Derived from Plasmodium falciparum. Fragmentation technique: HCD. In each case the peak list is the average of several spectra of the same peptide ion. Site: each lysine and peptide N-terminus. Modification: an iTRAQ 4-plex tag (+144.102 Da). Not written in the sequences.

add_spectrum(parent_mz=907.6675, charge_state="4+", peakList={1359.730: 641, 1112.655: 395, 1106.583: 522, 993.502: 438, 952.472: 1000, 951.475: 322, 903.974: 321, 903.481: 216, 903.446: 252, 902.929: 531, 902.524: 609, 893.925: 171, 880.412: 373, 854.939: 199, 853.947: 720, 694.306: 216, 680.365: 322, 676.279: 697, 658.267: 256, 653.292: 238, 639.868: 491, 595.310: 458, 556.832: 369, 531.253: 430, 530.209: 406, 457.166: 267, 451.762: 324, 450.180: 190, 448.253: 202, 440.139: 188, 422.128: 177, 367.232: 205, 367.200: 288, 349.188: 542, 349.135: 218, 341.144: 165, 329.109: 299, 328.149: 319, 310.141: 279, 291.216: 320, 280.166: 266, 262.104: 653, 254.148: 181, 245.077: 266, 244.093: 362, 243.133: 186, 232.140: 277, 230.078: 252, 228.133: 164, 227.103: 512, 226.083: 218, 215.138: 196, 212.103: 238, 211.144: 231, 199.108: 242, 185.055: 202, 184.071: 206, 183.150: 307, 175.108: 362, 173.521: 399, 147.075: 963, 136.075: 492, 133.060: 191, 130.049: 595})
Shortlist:
- SPSDVKPLPS[+79.9663]PDTDVPLS[+79.9663]SVEIENPETSDQ	tentative, 45%
- SPSDVKPLPS[+79.9663]PDTDVPLSS[+79.9663]VEIENPETSDQ	tentative, 40%
Same sequence; the site is what is uncertain.
What each peak is for the first candidate: 147.075 y1, 262.104 y2, 349.135 y3, 450.180 y4, 676.279 y6, 232.140 b1, 531.253 b4, 902.524 b6, 451.762 b6 2+, 1112.655 b8, 556.832 b8 2+, 902.929 b14 2+, 952.472 b15 2+, 130.049 y1-NH3, 244.093 y2-H2O, 245.077 y2-NH3, 658.267 y6-H2O, 639.868 b10-H3PO4 2+, 853.947 b14-H3PO4 2+, 893.925 b14-H2O 2+, 903.481 b15-H3PO4 2+, 183.150 int(PL-CO), 199.108 int(PE-CO), 211.144 int(PL), 212.103 int(NP), 215.138 int(EI-CO), 227.103 int(PE), 243.133 int(EI), 310.141 int(PET-H2O), 328.149 int(PET), 341.144 int(ENP), 530.209 int(PETSD), 903.446 b14 2+ 13C, 903.974 b15-H3PO4 2+ 13C